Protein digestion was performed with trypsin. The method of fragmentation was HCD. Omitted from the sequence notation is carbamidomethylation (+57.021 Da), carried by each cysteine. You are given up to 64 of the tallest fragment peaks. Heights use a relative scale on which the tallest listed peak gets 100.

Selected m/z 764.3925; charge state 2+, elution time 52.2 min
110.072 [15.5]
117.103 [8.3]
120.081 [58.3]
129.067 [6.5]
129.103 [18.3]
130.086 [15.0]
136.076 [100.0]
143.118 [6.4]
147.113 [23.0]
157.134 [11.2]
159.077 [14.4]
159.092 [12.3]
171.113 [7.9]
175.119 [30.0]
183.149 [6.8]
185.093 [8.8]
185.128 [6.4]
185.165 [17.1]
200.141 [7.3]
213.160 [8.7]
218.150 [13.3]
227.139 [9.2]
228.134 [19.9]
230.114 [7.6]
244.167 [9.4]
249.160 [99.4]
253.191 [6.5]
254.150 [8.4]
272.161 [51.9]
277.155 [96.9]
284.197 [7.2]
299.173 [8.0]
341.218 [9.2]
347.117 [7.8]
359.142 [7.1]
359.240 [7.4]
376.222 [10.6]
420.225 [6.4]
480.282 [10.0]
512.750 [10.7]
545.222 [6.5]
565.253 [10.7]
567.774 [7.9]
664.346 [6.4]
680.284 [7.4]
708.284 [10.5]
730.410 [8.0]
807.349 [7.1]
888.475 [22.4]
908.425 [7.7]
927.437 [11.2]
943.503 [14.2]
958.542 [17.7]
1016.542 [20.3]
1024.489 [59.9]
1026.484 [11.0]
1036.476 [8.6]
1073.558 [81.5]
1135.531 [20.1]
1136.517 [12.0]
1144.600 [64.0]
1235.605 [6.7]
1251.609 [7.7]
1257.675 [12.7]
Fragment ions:
| m/z | ion |
|---|---|
| 147.113 | y1 |
| 218.150 | y2 |
| 480.282 | y4 |
| 927.437 | y7 |
| 1024.489 | y8 |
| 512.750 | y8^2+ |
| 1251.609 | y10 |
| 277.155 | b2 |
| 376.222 | b3 |
| 129.103 | y1-18 |
| 130.086 | y1-17 |
| 200.141 | y2-18 |
| 1135.531 | y9-17 |
| 567.774 | y9-18^2+ |
| 249.160 | a2 |
| 143.118 | internal VA-28 |
| 171.113 | internal VA |
| 185.165 | internal LV-28 |
| 213.160 | internal LV |
| 228.134 | internal VQ |
| 341.218 | internal LVQ |
| 347.117 | internal CW |
| 545.222 | internal PTCW |
| 708.284 | internal PTCWY |
| 807.349 | internal PTCWYV |
| 136.076 | Imm-Y |
| 159.092 | Imm-W |
Peptide: YLVQPTCWYVAK (confidence 0.99)
Theoretical neutral mass: 1526.7592 Da
Precursor error: +7.4 ppm
Explained intensity: 51%
Bonds covered: 7 of 11
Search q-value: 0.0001
Order not shown by the fragments: Y1-L2, T6-W8, Y9-V10
Looks chimeric with: TGLLAGGASAEIELAR/2 at m/z 764.92, with b2 159.077, y1 175.119, b3 272.161, y3 359.240, y6 730.410, y8 888.475, y10 1016.542, y11 1073.558, y12 1144.600, y13 1257.675